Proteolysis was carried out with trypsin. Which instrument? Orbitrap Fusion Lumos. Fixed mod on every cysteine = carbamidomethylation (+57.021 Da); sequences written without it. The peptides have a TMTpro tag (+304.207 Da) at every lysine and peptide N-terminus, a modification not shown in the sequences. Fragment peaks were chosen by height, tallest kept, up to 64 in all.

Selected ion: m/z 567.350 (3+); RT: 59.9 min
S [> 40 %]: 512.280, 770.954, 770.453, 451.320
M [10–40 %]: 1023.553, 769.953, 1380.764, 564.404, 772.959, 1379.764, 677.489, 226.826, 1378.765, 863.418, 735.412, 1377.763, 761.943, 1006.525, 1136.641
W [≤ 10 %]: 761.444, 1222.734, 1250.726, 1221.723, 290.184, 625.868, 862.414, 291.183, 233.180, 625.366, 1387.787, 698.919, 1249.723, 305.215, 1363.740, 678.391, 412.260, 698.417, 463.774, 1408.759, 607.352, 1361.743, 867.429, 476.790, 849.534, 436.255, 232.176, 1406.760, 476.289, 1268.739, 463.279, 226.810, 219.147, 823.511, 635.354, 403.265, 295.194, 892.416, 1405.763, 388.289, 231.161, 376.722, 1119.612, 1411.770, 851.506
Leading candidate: RYAGVGDIIK, 0.99
Modifications: only the fixed ones | Chemical formula: C65[13C]14H132N16[15N]4O20 | Intensity explained: 41% | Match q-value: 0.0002 | Measured neutral mass: 1699.028 Da | Order not shown by the fragments: Y2-G4, G6-D7
What each peak is: y1+ +K = 451.32 | y2+ +I = 564.40 | y3+ +I = 677.49 | y5+ +GD = 849.53 | b1++ +R = 231.16 | b4++ +YAG = 376.72 | b5+ +V = 851.51 | b7+ +GD = 1023.55 | b7++ = 512.28 | b8+ +I = 1136.64 | b9+ +I = 1249.72 | b9++ = 625.37 | y9-H2O+ = 1221.72 | b2-NH3+ = 607.35 | b3-NH3+ = 678.39 | b4-NH3+ = 735.41 | b7-NH3+ = 1006.53 | b8-NH3+ = 1119.61 | a5+ = 823.51 | intact tag = 305.22 | b9++ iso1 = 625.87 | y9-H2O+ iso1 = 1222.73 | b9+ iso1 = 1250.73